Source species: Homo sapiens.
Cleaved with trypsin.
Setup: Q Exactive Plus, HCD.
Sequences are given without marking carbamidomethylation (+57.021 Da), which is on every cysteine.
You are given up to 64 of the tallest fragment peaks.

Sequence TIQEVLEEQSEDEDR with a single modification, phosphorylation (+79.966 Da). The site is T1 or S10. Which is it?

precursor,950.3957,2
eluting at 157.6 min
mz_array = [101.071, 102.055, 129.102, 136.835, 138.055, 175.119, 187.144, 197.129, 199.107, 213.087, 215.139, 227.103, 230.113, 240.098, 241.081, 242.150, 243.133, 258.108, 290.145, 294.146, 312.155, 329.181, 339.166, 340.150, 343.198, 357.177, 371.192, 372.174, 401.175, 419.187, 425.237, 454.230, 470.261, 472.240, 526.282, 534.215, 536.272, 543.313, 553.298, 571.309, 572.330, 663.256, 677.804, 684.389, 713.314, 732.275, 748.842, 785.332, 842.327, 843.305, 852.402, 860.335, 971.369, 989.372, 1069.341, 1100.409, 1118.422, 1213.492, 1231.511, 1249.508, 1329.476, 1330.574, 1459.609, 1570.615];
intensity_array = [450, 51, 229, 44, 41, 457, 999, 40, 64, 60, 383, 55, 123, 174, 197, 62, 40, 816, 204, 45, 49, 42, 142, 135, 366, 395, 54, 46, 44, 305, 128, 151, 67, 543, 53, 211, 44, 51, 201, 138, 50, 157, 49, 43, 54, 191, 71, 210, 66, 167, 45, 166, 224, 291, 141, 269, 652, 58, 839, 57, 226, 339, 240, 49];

The answer is S10, corresponding to TIQEVLEEQS[Phospho]EDEDR. Supporting ion data: b2+ at 215.139, b3+ at 343.198 and b4+ at 472.240. Fit: S10, not T1.

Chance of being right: 99%
Peak identities:
| m/z | ion |
|---|---|
| 101.071 | imm(Q) |
| 102.055 | imm(E) |
| 175.119 | y1+ |
| 187.144 | a2+ |
| 197.129 | b2-H2O+ |
| 215.139 | b2+ |
| 230.113 | QE-CO internal |
| 240.098 | QE-H2O internal |
| 242.150 | IQ internal |
| 243.133 | LE internal |
| 258.108 | QE internal |
| 290.145 | y2+ |
| 339.166 | QEV-H2O internal |
| 343.198 | b3+ |
| 357.177 | QEV internal |
| 371.192 | IQE internal |
| 372.174 | LEE internal |
| 401.175 | y3-H2O+ |
| 419.187 | y3+ |
| 454.230 | b4-H2O+ |
| 470.261 | IQEV internal |
| 472.240 | b4+ |
| 534.215 | y4+ |
| 543.313 | a5+ |
| 553.298 | b5-H2O+ |
| 571.309 | b5+ |
| 663.256 | y5+ |
| 684.389 | b6+ |
| 732.275 | y6-H3PO4+ |
| 860.335 | y7-H3PO4+ |
| 989.372 | y8-H3PO4+ |
| 1069.341 | y8-H2O+ |
| 1118.422 | y9-H3PO4+ |
| 1231.511 | y10-H3PO4+ |
| 1329.476 | y10+ |
| 1330.574 | y11-H3PO4+ |
| 1459.609 | y12-H3PO4+ |